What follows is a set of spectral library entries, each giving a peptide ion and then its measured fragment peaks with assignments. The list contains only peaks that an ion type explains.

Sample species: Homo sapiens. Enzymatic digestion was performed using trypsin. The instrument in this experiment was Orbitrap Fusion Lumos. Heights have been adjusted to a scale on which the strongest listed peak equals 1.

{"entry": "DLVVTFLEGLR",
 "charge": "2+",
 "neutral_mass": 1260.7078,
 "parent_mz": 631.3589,
 "ions": [[835.466,1.000,"y7"],[934.533,0.978,"y8"],[201.123,0.791,"a2"],[229.118,0.774,"b2"],[328.187,0.415,"b3"],[734.419,0.336,"y6"],[1033.601,0.262,"y9"],[587.351,0.184,"y5"],[345.224,0.156,"y3"],[474.267,0.127,"y4"],[171.149,0.109,"int. VV-CO"],[175.118,0.104,"y1"],[120.080,0.052,"Imm-F"],[199.143,0.046,"int. VV"],[916.526,0.040,"y8-H2O"],[300.192,0.036,"a3"],[427.254,0.035,"b4"],[221.127,0.031,"int. TF-CO"],[249.123,0.025,"int. TF"],[510.295,0.021,"b5-H2O"],[158.092,0.020,"y1-NH3"],[717.398,0.018,"y6-NH3"],[457.245,0.018,"y4-NH3"],[213.159,0.014,"int. LV"]]}
Certainty: 99%

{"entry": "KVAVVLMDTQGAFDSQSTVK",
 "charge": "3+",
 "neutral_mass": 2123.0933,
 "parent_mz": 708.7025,
 "ions": [[1039.506,1.000,"y10"],[911.443,0.856,"y8"],[764.375,0.774,"y7"],[649.349,0.438,"y6"],[610.427,0.433,"b6"],[270.180,0.343,"int. VAV"],[856.493,0.316,"b8"],[497.344,0.290,"b5"],[982.477,0.269,"y9"],[741.468,0.256,"b7"],[171.112,0.220,"int. VA"],[398.276,0.204,"b4"],[1150.534,0.170,"y11-NH3"],[383.264,0.167,"int. AVVL"],[434.259,0.166,"y4"],[347.227,0.130,"y3"],[217.080,0.128,"int. DT"],[360.157,0.127,"int. LMD"],[230.113,0.117,"int. TQ"],[1213.651,0.113,"b12"],[469.350,0.110,"a5"],[263.102,0.104,"int. FD"],[247.073,0.103,"int. MD"],[893.442,0.098,"y8-H2O"],[746.365,0.097,"y7-H2O"],[571.813,0.096,"b11^2"],[216.097,0.084,"int. SQ"]]}
Certainty: 99%

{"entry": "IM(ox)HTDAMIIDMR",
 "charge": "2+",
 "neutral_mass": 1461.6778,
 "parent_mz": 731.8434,
 "ions": [[306.159,1.000,"y2"],[1065.505,0.690,"y9"],[964.456,0.469,"y8"],[1202.562,0.353,"y10"],[849.429,0.269,"y7"],[601.786,0.249,"y10^2"],[592.778,0.231,"y10-H2O^2"],[175.118,0.189,"y1"],[334.186,0.174,"b3-CH4SO"],[221.103,0.169,"int. HT-H2O"],[239.113,0.148,"int. HT"],[778.404,0.118,"y6"],[534.264,0.115,"y4"],[816.348,0.101,"b7"],[647.343,0.100,"y5"],[398.186,0.097,"b3"],[197.127,0.084,"b2-CH4SO"],[499.228,0.068,"b4"]]}
Certainty: 99%